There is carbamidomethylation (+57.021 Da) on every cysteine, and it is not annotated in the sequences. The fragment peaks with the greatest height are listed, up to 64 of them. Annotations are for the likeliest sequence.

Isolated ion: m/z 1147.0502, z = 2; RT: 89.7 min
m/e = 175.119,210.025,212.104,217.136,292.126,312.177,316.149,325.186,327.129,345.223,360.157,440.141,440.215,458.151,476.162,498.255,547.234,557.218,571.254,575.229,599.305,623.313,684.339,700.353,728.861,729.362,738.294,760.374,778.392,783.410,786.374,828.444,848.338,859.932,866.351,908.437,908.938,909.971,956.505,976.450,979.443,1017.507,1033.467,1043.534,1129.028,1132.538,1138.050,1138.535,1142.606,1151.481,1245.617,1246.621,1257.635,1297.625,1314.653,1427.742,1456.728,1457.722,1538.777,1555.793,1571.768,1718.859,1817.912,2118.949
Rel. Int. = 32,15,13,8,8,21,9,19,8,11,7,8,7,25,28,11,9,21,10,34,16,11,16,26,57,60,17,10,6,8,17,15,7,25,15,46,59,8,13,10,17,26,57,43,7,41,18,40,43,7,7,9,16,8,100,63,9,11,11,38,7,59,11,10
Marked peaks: y1 = 175.12; YQ internal = 292.13; y2 = 312.18; SEV internal = 316.15; b5-H2O = 458.15; b5 = 476.16; y3 = 498.26; a6 = 547.23; b6-H2O = 557.22; b6 = 575.23; y4 = 599.31; y5 = 700.35; b7 = 738.29; y6 = 828.44; b8-H2O = 848.34; y14++ = 859.93; b8 = 866.35; y7 = 956.51; b9 = 979.44; y17++ = 1017.51; y8 = 1043.53; parent-H2O++ = 1138.05; parent-NH3++ = 1138.54; y9 = 1142.61; b11 = 1151.48; y10 = 1257.64; y11-NH3 = 1297.63; y11 = 1314.65; y12 = 1427.74; y13-NH3 = 1538.78; y13 = 1555.79; y14 = 1718.86; y15 = 1817.91; b19 = 2118.95
Top candidate: SGDSEVYQLGDVSQKTTWHR (very high)
Modified residues: none
Chemical formula: C98H149N29O35
Theoretical neutral mass: 2292.0771 Da
Error: +3.8 ppm
Share of listed intensity explained: 60%
Cleavages seen: 16 of 19
Taxon: Homo sapiens
Observed mass: 2292.086 Da

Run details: Species in the dataset: Homo sapiens and Mus musculus. Enzyme: trypsin. Note that the instrument was Q Exactive.